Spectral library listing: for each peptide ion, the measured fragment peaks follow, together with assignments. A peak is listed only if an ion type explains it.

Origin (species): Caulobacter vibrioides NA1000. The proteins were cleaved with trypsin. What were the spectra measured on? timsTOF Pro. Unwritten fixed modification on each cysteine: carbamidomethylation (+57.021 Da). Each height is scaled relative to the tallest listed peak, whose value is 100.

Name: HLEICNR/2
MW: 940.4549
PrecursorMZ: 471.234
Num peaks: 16
223.153 9 a2
251.148 4 b2
362.182 9 b3-H2O
380.190 4 b3
388.162 3 int(ICN)
432.167 3 y3-NH3
449.191 3 y3
465.283 4 a4
493.273 7 b4
562.274 28 y4
673.312 10 y5-H2O
674.289 4 y5-NH3
691.319 98 y5
786.405 2 y6-H2O
804.403 70 y6
941.463 100 precursor
Est. probability: 99%

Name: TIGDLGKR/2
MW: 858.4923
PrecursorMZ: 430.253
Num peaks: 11
303.212 4 y2
343.210 2 y3-NH3
360.237 7 y3
456.296 2 y4-NH3
473.319 32 y4
571.319 2 y5-NH3
588.346 3 y5
627.357 4 y6-H2O
628.336 3 y6-NH3
645.367 100 y6
758.450 9 y7
Est. probability: 99%

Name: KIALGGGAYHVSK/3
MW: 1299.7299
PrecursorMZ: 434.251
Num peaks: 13
400.200 9 int(YHV)
401.200 12 y8-NH3++
409.714 10 y8++
429.189 11 int(GAYH)
452.263 10 y4-H2O
470.270 17 y4
633.335 10 y5
761.405 7 y7
818.418 37 y8
831.474 27 b9
857.419 11 y9-H2O
875.436 100 y9
988.517 9 y10
Est. probability: 99%